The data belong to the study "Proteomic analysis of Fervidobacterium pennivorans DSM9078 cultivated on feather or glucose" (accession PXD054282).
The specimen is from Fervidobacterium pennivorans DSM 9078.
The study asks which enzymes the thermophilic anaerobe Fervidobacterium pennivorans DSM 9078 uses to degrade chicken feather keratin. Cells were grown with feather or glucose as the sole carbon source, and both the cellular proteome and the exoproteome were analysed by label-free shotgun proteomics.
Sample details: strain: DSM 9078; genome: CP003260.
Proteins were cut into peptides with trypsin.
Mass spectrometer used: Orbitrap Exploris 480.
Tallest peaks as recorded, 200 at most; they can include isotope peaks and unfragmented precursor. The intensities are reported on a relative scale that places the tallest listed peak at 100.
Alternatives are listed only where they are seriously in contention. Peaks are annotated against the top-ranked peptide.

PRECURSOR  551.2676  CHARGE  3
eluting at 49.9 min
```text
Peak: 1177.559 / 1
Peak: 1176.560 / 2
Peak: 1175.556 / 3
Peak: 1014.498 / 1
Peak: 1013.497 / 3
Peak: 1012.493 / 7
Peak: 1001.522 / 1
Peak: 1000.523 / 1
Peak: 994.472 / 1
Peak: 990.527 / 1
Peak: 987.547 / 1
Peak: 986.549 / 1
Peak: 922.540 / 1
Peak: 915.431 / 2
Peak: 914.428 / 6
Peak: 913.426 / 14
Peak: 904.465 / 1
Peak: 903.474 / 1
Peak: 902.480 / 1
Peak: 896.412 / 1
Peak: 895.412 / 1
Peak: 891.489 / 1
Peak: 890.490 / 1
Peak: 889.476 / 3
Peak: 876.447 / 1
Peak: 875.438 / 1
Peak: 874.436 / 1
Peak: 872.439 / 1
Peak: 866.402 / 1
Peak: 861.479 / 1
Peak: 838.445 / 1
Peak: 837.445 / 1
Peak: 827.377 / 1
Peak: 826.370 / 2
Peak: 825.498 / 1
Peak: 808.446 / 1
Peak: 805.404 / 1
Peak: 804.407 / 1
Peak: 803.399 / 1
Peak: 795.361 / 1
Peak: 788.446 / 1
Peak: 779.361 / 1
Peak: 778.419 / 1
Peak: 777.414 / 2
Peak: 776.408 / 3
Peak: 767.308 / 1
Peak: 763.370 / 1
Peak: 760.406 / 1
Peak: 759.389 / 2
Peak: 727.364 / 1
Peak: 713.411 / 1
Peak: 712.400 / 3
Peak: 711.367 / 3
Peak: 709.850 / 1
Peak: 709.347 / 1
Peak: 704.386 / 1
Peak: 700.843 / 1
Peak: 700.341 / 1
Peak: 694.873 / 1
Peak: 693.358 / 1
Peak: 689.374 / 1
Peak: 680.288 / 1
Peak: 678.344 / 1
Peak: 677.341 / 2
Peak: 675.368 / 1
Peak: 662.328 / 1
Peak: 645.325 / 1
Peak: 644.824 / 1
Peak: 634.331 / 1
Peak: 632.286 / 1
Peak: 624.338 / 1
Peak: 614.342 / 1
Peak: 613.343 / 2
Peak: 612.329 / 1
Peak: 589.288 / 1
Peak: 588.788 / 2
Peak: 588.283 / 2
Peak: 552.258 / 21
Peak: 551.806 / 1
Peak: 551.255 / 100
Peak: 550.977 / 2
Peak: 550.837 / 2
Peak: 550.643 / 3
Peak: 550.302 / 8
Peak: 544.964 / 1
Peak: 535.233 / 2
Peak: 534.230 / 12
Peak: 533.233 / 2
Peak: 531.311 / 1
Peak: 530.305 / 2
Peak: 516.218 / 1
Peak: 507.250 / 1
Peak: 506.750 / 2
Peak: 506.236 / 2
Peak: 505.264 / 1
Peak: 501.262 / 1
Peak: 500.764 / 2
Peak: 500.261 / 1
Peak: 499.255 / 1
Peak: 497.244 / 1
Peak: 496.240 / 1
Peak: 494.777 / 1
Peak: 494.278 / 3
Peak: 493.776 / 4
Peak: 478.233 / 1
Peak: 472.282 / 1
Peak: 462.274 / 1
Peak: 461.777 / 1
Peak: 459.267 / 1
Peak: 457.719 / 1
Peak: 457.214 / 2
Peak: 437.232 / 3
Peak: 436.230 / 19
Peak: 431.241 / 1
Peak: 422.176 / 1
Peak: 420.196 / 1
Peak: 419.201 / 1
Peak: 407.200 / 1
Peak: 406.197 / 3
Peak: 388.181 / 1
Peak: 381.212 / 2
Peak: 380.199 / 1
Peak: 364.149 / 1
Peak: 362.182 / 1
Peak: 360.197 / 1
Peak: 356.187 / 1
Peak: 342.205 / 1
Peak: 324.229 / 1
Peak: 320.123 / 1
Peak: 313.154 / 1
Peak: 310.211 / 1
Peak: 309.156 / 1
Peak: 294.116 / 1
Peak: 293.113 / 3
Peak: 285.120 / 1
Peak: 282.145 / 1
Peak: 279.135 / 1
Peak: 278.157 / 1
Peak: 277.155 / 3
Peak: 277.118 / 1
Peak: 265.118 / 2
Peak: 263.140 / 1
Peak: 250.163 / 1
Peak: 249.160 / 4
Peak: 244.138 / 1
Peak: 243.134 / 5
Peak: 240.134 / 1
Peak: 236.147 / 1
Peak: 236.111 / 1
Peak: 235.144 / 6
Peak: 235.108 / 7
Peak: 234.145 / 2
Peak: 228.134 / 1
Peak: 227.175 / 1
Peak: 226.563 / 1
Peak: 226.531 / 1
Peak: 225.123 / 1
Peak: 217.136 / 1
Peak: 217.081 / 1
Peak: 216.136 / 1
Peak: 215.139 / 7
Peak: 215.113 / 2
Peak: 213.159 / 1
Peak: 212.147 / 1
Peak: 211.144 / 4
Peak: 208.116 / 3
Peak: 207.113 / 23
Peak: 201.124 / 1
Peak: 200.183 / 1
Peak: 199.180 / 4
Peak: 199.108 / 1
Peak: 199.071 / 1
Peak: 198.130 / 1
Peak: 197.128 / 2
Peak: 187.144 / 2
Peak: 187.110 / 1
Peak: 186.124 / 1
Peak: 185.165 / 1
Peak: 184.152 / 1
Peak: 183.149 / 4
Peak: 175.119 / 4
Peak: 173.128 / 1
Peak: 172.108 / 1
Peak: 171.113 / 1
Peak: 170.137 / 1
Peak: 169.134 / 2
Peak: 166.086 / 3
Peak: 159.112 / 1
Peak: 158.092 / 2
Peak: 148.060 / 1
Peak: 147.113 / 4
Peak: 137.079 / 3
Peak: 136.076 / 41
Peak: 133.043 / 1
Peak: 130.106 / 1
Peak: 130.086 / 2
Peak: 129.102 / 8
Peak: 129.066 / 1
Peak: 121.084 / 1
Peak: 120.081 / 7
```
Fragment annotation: 147.113 [y1], 234.145 [y2], 381.212 [y3], 496.240 [y4], 624.338 [y5], 711.367 [y6], 356.187 [y6(2+)], 913.426 [y8], 457.214 [y8(2+)], 1012.493 [y9], 506.750 [y9(2+)], 1175.556 [y10], 588.283 [y10(2+)], 644.824 [y11(2+)], 709.347 [y12(2+)], 235.108 [b2], 364.149 [b3], 129.102 [y1-H2O], 130.086 [y1-NH3], 216.136 [y2-H2O], 478.233 [y4-H2O], 693.358 [y6-H2O], 895.412 [y8-H2O], 700.341 [y12-H2O(2+)], 207.113 [a2], 215.139 [EL-CO internal], 225.123 [EL-H2O internal], 235.144 [YV-CO internal], 243.134 [EL internal], 249.160 [LY-CO internal], 263.140 [YV internal], 265.118 [YE-CO internal], 277.155 [LY internal], 293.113 [YE internal], 406.197 [YEL internal], 505.264 [ELYV internal], 120.081 [Imm-F], 136.076 [Imm-Y], 121.084 [Imm-F 13C], 130.106 [y1-H2O 13C], 137.079 [Imm-Y 13C], 208.116 [a2 13C], 217.136 [y2-H2O 13C], 236.111 [b2 13C], 236.147 [YV-CO internal 13C], 244.138 [EL internal 13C], 250.163 [LY-CO internal 13C], 278.157 [LY internal 13C], 294.116 [YE internal 13C], 407.200 [YEL internal 13C], 457.719 [y8(2+) 13C], 497.244 [y4 13C], 507.250 [y9(2+) 13C], 588.788 [y10(2+) 13C], 589.288 [y10(2+) 13C2], 645.325 [y11(2+) 13C], 700.843 [y12-H2O(2+) 13C], 709.850 [y12(2+) 13C], 896.412 [y8-H2O 13C], 914.428 [y8 13C], 915.431 [y8 13C2], 1013.497 [y9 13C], 1014.498 [y9 13C2], 1176.560 [y10 13C], 1177.559 [y10 13C2]
Possible peptides: {"AYELYVSDSKDFSK": "99%"}
Modified residues: none | Theoretical neutral mass: 1650.7777 Da | Precursor error: +2.0 ppm | Matched intensity: 41% | Backbone bonds with an ion: 11 of 13 | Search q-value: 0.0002 | From protein: Tetratricopeptide repeat protein (Ferpe_0897, H9UBW6) | Taxon: Fervidobacterium pennivorans | Observed mass: 1650.781 Da | Residues whose order the peaks leave open: A1-Y2, S7-D8
Another precursor seems to contribute: LPIVM(ox)AVANR, charge 2, m/z 550.32; its peaks: 175.119 [y1], 211.144 [b2], 324.229 [b3], 360.197 [y3], 459.267 [y4], 530.305 [y5], 677.341 [y6], 776.408 [y7], 986.549 [y9]